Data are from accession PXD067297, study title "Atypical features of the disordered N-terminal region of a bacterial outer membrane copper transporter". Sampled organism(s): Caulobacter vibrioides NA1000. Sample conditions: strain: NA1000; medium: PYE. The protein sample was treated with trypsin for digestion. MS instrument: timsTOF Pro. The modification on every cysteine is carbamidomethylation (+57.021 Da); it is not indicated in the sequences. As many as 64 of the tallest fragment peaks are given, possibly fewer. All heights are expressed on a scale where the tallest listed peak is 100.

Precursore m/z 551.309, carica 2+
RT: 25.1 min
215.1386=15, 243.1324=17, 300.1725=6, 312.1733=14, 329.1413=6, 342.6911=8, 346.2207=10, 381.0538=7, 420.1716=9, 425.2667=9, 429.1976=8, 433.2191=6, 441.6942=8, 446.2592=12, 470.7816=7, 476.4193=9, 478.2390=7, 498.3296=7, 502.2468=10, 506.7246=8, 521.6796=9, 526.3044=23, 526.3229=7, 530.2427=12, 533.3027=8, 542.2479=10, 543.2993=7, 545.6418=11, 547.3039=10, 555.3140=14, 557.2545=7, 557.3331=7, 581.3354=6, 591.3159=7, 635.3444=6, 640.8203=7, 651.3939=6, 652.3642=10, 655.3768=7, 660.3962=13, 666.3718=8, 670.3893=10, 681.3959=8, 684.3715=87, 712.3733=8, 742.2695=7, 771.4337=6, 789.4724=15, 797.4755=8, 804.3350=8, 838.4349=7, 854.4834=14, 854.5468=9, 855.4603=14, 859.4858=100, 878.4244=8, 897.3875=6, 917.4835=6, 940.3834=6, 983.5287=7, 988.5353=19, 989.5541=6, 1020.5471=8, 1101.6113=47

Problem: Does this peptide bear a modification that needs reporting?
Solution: No, nothing to report.

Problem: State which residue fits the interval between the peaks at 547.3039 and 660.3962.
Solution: A difference of 113.0923 is observed; it matches leucine or isoleucine (L/I), residue mass 113.0841.

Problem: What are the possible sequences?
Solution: IEAQLTAVEK (99%)

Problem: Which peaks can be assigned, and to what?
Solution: y4+ at 446.2592, y5+ at 547.3039, y6+ at 660.3962, y8+ at 859.4858, y9+ at 988.5353, b2+ at 243.1324, b5+ at 555.3140, y7-NH3+ at 771.4337, a2+ at 215.1386, p+ at 1101.6113
Probably mixed in: KLVEQAEGLGTTLHR, 3+, precursor 551.31. Ions: y4+ at 526.3044, y8+ at 854.4834, b8+ at 855.4603, y9+ at 983.5287